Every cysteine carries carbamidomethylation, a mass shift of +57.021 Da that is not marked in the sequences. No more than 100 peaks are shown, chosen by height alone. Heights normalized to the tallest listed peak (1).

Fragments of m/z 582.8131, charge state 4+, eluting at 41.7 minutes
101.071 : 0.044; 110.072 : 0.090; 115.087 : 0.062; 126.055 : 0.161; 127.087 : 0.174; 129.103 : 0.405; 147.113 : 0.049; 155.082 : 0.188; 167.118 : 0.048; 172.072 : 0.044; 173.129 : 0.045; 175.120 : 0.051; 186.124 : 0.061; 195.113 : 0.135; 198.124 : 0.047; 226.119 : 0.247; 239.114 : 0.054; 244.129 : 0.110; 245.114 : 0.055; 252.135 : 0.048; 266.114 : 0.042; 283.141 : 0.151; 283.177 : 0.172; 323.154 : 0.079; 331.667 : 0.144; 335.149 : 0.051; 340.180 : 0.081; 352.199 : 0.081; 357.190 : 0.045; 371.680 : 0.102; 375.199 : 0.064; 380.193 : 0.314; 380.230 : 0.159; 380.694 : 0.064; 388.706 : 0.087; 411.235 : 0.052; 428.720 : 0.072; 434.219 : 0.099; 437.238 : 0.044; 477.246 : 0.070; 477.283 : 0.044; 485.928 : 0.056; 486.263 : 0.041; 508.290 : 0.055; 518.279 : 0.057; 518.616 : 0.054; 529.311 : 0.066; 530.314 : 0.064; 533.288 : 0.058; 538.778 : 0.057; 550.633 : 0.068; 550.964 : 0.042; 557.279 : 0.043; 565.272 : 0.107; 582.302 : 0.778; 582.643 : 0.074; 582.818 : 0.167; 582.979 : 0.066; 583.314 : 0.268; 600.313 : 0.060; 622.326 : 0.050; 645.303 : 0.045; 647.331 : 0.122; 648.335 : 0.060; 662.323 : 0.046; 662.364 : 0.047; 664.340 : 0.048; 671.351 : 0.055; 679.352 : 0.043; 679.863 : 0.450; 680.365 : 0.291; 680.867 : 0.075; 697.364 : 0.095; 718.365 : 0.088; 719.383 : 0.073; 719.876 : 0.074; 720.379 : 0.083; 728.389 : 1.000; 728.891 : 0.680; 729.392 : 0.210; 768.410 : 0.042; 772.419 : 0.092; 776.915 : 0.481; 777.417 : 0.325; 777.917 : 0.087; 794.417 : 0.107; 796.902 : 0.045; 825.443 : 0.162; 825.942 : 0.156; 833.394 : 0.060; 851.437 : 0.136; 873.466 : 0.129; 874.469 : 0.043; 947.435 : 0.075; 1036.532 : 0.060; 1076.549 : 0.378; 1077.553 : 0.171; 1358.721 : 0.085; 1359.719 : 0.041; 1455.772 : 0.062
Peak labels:
147.113	y1
375.199	y4
252.135	y5^2+
600.313	y6
697.364	y7
794.417	y8
851.437	y9
1076.549	y11
538.778	y11^2+
1358.721	y14
679.863	y14^2+
1455.772	y15
728.389	y15^2+
485.928	y15^3+
776.915	y16^2+
518.279	y16^3+
825.443	y17^2+
550.633	y17^3+
172.072	b2
679.352	b7
340.180	b7^2+
388.706	b8^2+
873.466	b9
129.103	y1-H2O
244.129	y2-NH3
357.190	y4-H2O
671.351	y14-NH3^2+
719.876	y15-NH3^2+
768.410	y16-NH3^2+
283.141	b3-NH3
380.193	b4-NH3
565.272	b6-NH3
662.323	b7-NH3
331.667	b7-NH3^2+
428.720	b9-NH3^2+
477.246	b10-NH3^2+
127.087	internal GP-CO
155.082	internal GP
167.118	internal PP-CO
186.124	internal GK
195.113	internal PP
198.124	internal PQ-CO
226.119	internal PQ
283.177	internal PGK
380.230	internal PPGK
411.235	internal KPQG
477.283	internal PPPGK
508.290	internal PGKPQ
101.071	imm Q
486.263	y15^3+ 13C
518.616	y16^3+ 13C
550.964	y17^3+ 13C
680.365	y14^2+ 13C
680.867	y14^2+ 13C2
720.379	y15-NH3^2+ 13C
728.891	y15^2+ 13C
729.392	y15^2+ 13C2
777.417	y16^2+ 13C
777.917	y16^2+ 13C2
825.942	y17^2+ 13C
874.469	b9 13C
1077.553	y11 13C
1359.719	y14 13C
Candidates:
1. GNKPQGPPPPPGKPQGPPPQGGNK: very strong, 99%
Modified residues: none
Molecular formula: C103H162N32O30
Monoisotopic mass: 2327.2135 Da
Precursor mass error: +4.2 ppm
Matched intensity: 72%
Bonds covered: 13 of 23
From protein: Basic salivary proline-rich protein 1 (PRB1, P04280)

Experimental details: Organism(s): Homo sapiens. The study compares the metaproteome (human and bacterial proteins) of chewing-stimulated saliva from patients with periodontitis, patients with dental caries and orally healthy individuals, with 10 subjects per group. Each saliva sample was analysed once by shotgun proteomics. The sample: material: stimulated saliva; extract: LysC and trypsin digest; method: nano-LC C18 reversed phase, Q Exactive HF, top12 DDA HCD. Method used for fragmentation: HCD.